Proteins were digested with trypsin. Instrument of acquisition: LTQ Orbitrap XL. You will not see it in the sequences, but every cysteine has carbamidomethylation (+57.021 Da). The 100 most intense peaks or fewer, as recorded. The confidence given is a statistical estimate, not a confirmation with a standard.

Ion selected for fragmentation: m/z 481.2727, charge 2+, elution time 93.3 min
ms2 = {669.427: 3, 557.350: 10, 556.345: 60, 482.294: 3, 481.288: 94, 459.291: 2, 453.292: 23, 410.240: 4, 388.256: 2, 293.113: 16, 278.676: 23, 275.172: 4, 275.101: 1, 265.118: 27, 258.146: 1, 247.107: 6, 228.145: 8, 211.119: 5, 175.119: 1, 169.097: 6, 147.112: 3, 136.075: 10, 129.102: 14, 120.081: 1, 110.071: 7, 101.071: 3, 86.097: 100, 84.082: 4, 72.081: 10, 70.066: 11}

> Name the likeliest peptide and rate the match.
EYIPAIQK
Est. probability: 0.99

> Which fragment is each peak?
70.07 imm(P) | 84.08 imm(K-NH3) | 86.10 imm(L/I) | 101.07 imm(Q) | 129.10 y1-H2O | 136.08 imm(Y) | 147.11 y1 | 169.10 int PA | 258.15 y2-NH3 | 265.12 a2 | 275.10 b2-H2O | 275.17 y2 | 278.68 y5²⁺ | 293.11 b2 | 388.26 y3 | 410.24 int PAIQ | 459.29 y4 | 556.35 y5 | 557.35 y5 M+1 | 669.43 y6

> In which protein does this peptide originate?
Elongation factor G 1 (fusA, Q88QN8), residues 560 to 567; number of other genes with the same peptide: 1.

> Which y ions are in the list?
y1, y2, y3, y4, y5 and y6.

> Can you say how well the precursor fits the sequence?
theoretical_mz=481.2713; error=+2.9 ppm.

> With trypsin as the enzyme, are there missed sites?
No.